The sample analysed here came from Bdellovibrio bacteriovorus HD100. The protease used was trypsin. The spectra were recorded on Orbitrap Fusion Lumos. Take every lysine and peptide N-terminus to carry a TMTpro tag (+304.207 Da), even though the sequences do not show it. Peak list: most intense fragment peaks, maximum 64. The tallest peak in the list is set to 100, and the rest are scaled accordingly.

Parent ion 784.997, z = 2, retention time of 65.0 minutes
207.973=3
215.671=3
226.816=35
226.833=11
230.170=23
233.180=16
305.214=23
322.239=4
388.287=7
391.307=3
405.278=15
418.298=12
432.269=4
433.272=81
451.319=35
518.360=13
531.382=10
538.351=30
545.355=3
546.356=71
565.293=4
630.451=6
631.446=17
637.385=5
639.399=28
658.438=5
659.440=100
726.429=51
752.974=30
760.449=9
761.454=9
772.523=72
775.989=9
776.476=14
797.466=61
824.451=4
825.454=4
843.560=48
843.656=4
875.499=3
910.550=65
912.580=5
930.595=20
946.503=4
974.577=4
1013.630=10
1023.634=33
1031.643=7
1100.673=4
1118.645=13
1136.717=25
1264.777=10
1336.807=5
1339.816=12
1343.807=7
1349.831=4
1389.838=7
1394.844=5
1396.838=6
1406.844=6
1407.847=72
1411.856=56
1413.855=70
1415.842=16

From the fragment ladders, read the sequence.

Precursor: m/z 784.997; charge: 2+; neutral mass: 1567.979 Da.

In the y series, reading runs from the C-terminus and begins at water plus a proton (19.018):
y1 451.319: +432.301 = K(+304.21)
y2 538.351: +87.032 = S
y3 639.399: +101.048 = T
y4 726.429: +87.030 = S
y5 797.466: +71.037 = A
y6 910.550: +113.084 = L/I
y7 1023.634: +113.084 = L/I
y8 1136.717: +113.083 = L/I
From the final y ion to the full peptide (MH+): 432.27 = Q with the terminal +304.21

From a start of one proton (1.007), the b ions read from the N-terminal end:
b1 433.272: +432.265 = Q with the terminal +304.21
b2 546.356: +113.084 = L/I
b3 659.440: +113.084 = L/I
b4 772.523: +113.083 = L/I
b5 843.560: +71.037 = A
b6 930.595: +87.035 = S
b7 1031.643: +101.048 = T
(MH+ - H2O) less the final b ion: 519.33 = a gap that may be K(+304.21) + S (this step gives no order)

Matched peptide: QLILASTSK. Calculated mass: 1567.979 Da. The mass differences alone cannot distinguish L from I.

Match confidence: very high, 99%
Annotation:
305.214 → whole tag
405.278 → a1+
433.272 → b1+
451.319 → y1+
518.360 → a2+
538.351 → y2+
546.356 → b2+
631.446 → a3+
639.399 → y3+
659.440 → b3+
726.429 → y4+
772.523 → b4+
775.989 → p-H2O++
776.476 → p-NH3++
797.466 → y5+
843.560 → b5+
910.550 → y6+
912.580 → b6-H2O+
930.595 → b6+
1013.630 → b7-H2O+
1023.634 → y7+
1031.643 → b7+
1136.717 → y8+